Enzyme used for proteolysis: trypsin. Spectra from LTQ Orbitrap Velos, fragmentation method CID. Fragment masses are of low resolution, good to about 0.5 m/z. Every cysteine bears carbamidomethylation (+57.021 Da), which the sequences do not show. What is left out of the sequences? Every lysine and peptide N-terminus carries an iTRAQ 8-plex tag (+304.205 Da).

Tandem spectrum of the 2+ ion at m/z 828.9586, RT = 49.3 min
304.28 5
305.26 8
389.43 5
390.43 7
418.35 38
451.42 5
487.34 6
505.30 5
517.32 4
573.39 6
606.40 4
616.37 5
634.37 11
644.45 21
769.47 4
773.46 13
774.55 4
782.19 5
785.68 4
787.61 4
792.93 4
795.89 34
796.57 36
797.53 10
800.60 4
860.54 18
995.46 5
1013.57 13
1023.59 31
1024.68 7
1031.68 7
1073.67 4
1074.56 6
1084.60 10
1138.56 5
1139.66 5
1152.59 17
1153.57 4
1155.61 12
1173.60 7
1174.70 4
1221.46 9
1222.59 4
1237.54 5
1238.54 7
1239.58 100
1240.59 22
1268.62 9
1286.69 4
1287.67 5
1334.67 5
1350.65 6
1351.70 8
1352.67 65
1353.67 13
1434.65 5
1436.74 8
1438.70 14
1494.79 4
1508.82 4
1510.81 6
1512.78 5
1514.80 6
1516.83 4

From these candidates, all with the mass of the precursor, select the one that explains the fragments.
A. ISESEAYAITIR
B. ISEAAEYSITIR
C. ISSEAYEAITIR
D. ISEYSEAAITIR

The answer is D. For the b and y ions, the match counts are 11 for A, 9 for B, 10 for C and 16 for D.

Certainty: 0.99
Matched peaks:
mz,ion
389.43,y3
390.43,a1
418.35,b1
487.34,b2-H2O
505.30,b2
573.39,y5
606.40,a3
616.37,b3-H2O
634.37,b3
644.45,y6
769.47,a4
773.46,y7
774.55,y7 M+1
860.54,y8
995.46,b6-H2O
1013.57,b6
1023.59,y9
1024.68,y9 M+1
1084.60,b7
1152.59,y10
1153.57,y10 M+1
1155.61,b8
1239.58,y11
1240.59,y11 M+1
1268.62,b9
1351.70,b10-H2O